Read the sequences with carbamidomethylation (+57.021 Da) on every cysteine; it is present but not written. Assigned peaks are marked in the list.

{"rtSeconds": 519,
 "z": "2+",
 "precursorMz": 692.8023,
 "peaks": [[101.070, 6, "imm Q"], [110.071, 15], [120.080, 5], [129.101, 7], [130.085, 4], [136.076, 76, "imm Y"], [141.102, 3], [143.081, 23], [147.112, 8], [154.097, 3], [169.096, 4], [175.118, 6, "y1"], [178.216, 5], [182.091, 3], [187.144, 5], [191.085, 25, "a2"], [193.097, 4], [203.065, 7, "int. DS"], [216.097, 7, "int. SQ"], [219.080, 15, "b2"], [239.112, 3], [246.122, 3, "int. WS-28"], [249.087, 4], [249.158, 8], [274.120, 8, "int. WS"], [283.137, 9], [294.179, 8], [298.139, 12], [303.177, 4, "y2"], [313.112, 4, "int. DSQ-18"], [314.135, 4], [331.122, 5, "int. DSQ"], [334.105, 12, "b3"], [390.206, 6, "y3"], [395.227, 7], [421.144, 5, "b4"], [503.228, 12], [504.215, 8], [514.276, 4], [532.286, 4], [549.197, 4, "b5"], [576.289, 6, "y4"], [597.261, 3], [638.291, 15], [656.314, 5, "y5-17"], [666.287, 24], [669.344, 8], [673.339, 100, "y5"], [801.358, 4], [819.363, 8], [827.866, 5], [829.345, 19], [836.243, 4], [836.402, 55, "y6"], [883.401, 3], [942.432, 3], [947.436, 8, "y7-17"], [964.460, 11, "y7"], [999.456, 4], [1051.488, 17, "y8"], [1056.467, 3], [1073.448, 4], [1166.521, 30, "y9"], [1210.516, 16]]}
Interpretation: SMDSQYPWSQR [99%]
Chemical formula: C59H85N17O20S; Monoisotopic mass: 1383.5877 Da; Error: +1.7 ppm; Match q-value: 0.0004

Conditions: Peptides were produced with trypsin as the protease. The measurements were made on Orbitrap Fusion Lumos.